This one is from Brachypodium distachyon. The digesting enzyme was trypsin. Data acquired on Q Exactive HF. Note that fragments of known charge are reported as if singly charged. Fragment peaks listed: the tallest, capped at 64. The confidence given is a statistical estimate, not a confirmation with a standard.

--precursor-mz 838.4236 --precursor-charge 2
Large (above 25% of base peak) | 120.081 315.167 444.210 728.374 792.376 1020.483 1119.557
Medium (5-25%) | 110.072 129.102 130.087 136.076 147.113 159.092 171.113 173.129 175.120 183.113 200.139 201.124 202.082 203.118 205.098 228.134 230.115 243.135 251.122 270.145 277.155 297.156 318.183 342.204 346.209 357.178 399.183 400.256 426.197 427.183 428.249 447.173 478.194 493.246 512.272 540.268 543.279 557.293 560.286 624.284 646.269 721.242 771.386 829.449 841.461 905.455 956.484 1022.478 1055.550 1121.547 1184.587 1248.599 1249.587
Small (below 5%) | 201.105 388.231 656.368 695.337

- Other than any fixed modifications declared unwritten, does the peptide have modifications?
  Yes - oxidation on M12.

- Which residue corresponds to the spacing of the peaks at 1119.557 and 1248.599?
  The distance between the peaks is 129.042, which fits the residue mass of glutamate (E), 129.043.

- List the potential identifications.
  ISNLEVDLPAMM(ox)AQK (fairly confident)

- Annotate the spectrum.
  - 129.102: y1-H2O
- 130.087: y1-NH3
- 147.113: y1
- 173.129: a2
- 183.113: b2-H2O
- 200.139: internal-NL-CO
- 201.124: b2
- 202.082: internal-SN
- 228.134: internal-NL
- 243.135: internal-LE
- 297.156: b3-H2O
- 315.167: b3
- 342.204: internal-LEV
- 346.209: y3
- 357.178: internal-NLE
- 400.256: a4
- 428.249: b4
- 444.210: internal-SNLE
- 447.173: internal-PAMM(ox)
- 493.246: y4
- 540.268: b5-NH3
- 557.293: b5
- 560.286: y10^2
- 624.284: y5
- 646.269: internal-PAMM(ox)AQ
- 656.368: b6
- 728.374: y7-CH4SO
- 771.386: b7
- 792.376: y7
- 841.461: y8-CH4SO
- 905.455: y8
- 956.484: y9-CH4SO
- 1020.483: y9
- 1055.550: y10-CH4SO
- 1119.557: y10
- 1248.599: y11

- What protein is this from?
  Dihydrolipoyl dehydrogenase (LOC100823154, I1HF32), residues 110 to 124.

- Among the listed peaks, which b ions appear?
  b2, b3, b4, b5, b6 and b7.

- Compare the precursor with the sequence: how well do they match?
  Referenced to the computed m/z of 838.4233, the error is +0.3 ppm.